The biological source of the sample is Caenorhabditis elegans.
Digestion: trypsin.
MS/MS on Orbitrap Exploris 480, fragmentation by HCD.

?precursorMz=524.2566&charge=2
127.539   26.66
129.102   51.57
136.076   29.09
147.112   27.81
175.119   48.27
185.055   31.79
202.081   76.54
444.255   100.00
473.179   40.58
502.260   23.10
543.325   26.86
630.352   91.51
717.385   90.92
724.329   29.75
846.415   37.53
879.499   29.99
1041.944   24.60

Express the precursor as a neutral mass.
Neutral mass: 1046.499 Da; formula: (m/z − 1.00728) × 2.

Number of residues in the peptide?
Residue count: 10.

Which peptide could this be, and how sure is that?
SNESSVPATR, 99%

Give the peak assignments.
y_1: 175.119
y_4: 444.255
y_5: 543.325
y_6: 630.352
y_7: 717.385
y_8: 846.415
b_2: 202.081
b_2-NH3: 185.055

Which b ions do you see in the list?
b2.

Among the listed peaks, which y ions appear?
y1, y4, y5, y6, y7 and y8.

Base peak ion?
The peak at m/z 444.255 belongs to y_4, i.e. the last 4 residues (PATR), charge 1+.